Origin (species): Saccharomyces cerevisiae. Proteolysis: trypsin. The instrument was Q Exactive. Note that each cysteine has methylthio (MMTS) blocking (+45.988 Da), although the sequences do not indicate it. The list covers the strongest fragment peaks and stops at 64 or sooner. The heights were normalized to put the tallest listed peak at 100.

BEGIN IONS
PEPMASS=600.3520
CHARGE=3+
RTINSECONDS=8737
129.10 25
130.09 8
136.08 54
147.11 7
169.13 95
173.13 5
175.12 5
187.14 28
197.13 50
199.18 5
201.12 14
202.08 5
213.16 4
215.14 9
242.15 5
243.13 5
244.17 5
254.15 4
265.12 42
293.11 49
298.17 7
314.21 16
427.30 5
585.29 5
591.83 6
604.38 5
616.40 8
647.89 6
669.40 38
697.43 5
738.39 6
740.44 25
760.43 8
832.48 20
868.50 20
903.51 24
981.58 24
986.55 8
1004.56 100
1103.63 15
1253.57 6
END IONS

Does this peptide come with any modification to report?
None to report.

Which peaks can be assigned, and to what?
136.08 [imm Y], 293.11 [b2], 265.12 [a2], 669.40 [y6], 740.44 [y7], 981.58 [y9], 868.50 [y8], 314.21 [int(SLL)], 647.89 [y12^2], 604.38 [y11^2], 697.43 [y13^2], 175.12 [y1]

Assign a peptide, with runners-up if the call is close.
YEIVSLLLQAPKPTAR
Assignment confidence: 99%

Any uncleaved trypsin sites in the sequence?
None.

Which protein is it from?
AP-3 complex subunit beta (APL6, P46682), residues 623 to 638.

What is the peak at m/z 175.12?
m/z 175.12 is assigned as y1, that is, the last residue (R), charge 1+.